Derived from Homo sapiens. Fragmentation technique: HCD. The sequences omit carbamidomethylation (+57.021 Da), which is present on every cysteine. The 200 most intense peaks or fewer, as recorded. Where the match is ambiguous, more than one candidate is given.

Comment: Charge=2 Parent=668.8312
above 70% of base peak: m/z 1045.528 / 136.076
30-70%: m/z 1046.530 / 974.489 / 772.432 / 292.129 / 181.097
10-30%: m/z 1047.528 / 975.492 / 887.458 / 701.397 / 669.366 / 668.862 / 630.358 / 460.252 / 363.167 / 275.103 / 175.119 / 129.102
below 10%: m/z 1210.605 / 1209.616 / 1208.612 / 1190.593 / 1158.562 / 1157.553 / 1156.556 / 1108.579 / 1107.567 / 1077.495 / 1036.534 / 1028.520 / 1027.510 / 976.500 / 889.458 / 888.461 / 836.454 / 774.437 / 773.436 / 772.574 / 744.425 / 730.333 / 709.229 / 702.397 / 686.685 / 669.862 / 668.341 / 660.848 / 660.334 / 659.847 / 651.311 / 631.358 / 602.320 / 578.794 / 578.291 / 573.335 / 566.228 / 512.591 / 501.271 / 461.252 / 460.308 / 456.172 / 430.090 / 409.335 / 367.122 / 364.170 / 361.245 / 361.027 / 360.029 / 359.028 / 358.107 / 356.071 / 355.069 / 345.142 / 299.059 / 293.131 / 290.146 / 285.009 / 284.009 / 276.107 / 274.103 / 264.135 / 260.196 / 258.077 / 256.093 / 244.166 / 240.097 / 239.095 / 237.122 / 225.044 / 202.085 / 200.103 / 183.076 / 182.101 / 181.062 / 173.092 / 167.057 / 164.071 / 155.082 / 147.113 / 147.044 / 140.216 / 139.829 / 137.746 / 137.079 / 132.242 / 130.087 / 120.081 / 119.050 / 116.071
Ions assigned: 136.076 [immonium Y], 137.079 [immonium Y M+1], 175.119 [y1], 200.103 [int(QA)], 256.093 [int(ASD-H2O)], 264.135 [a2], 274.103 [int(ASD)], 275.103 [b2-NH3], 276.107 [b2-NH3 M+1], 290.146 [y2], 292.129 [b2], 293.131 [b2 M+1], 345.142 [int(ASDA)], 363.167 [b3], 364.170 [b3 M+1], 460.252 [y4], 461.252 [y4 M+1], 573.335 [y5], 578.291 [y12-H2O++], 578.794 [y12-H2O++ M+1], 630.358 [y6], 631.358 [y6 M+1], 701.397 [y7], 702.397 [y7 M+1], 772.432 [y8], 773.436 [y8 M+1], 774.437 [y8 M+2], 887.458 [y9], 888.461 [y9 M+1], 889.458 [y9 M+2], 974.489 [y10], 975.492 [y10 M+1], 976.500 [y10 M+2], 1027.510 [y11-H2O], 1028.520 [y11-H2O M+1], 1045.528 [y11], 1046.530 [y11 M+1], 1047.528 [y11 M+2], 1156.556 [y12-NH3], 1157.553 [y12-NH3 M+1], 1158.562 [y12-NH3 M+2]
Peptide candidates:
* YQASDAAGLGLDR (99%)
PTMs: none; Theoretical neutral mass: 1335.6419 Da; Precursor error: +4.5 ppm; Matched intensity: 74%; Backbone bonds with an ion: 10 of 12; Protein's organism: Homo sapiens